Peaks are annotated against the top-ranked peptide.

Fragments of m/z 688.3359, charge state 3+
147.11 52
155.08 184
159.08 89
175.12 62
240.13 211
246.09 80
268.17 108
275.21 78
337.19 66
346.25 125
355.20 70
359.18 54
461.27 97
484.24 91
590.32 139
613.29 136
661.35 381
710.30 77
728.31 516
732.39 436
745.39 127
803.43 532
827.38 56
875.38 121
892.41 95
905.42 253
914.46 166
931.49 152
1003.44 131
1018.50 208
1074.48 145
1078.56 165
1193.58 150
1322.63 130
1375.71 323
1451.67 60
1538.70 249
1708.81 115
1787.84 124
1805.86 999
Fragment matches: {"147.11": "y1", "155.08": "int PG", "159.08": "b2", "240.13": "b3-18", "268.17": "int PGL", "275.21": "y2", "337.19": "b4-18", "346.25": "y3", "355.20": "b4", "461.27": "y4", "484.24": "int PGLSE", "590.32": "y5", "613.29": "int PGLSEE", "661.35": "y6", "732.39": "y7", "803.43": "y8", "914.46": "y9-17", "931.49": "y9", "1078.56": "y10", "1193.58": "y11", "1322.63": "y12", "1451.67": "y13", "1538.70": "y14", "1708.81": "y16", "1787.84": "y17-18", "1805.86": "y17"}
Top hit: ASVPGLSEEDFQAAAEDAKK
Match confidence: high, 99%
Monoisotopic mass: 2061.9855 Da
Error: +0.2 ppm
Organism: Streptomyces rimosus
Order taken from the database: A1-S2, G5-L6

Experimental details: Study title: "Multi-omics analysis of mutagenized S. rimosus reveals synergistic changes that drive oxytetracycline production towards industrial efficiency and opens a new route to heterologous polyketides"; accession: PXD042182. The sample material stems from Streptomyces rimosus subsp. rimosus. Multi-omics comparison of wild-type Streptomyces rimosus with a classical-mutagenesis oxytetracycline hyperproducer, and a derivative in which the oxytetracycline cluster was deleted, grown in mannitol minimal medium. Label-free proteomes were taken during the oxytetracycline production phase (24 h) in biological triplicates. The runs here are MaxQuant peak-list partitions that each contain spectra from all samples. Sample details: material: cells. Protein digestion was performed with trypsin. Data acquired on Q Exactive HF. The software merged each recognised isotope cluster into one peak at charge 1.